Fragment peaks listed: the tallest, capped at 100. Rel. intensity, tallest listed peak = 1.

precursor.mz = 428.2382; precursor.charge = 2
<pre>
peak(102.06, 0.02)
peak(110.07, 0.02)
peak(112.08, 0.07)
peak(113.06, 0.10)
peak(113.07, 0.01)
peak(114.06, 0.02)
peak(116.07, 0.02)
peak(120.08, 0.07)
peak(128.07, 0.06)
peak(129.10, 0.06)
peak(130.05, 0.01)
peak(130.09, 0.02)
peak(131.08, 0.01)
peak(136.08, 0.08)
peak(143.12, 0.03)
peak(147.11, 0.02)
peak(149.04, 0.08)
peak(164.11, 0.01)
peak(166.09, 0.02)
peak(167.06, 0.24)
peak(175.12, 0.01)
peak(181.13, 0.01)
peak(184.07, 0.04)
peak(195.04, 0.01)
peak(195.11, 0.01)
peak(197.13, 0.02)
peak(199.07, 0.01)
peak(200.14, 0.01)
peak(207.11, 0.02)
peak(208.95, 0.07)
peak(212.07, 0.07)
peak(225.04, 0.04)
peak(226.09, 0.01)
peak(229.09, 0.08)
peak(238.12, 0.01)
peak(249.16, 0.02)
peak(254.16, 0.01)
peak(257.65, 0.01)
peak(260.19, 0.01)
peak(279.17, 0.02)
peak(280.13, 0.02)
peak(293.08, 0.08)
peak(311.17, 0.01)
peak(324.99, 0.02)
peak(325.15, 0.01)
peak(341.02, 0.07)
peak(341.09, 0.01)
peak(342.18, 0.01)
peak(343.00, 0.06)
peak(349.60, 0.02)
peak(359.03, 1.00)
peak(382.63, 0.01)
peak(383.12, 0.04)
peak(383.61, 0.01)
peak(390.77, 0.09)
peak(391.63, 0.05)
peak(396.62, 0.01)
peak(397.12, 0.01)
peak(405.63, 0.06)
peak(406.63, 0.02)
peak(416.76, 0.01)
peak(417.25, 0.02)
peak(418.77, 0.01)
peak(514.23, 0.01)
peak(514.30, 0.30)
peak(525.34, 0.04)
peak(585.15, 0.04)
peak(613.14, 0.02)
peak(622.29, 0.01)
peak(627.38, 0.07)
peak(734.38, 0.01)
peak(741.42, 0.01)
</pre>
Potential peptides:
#1 NNLPRLE | very likely
Elemental formula: C36H62N12O12
Error: +1.0 ppm
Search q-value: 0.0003
From protein: Glucooligosaccharide oxidase, putative (AFUA_6G14340, Q4WL94)
Position in protein: 448-454
Order not shown by the fragments: R5-E7
Ion assignments:
- 514.30: y4
- 229.09: b2
- 212.07: b2-NH3
- 627.38: y5
- 417.25: y3
- 102.06: imm. E
- 130.05: y1-H2O
- 257.65: y4 2+
- 741.42: y6
- 342.18: b3
- 325.15: b3-NH3

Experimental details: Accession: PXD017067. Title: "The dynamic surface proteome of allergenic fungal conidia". Protease used: trypsin. Instrument: Q Exactive.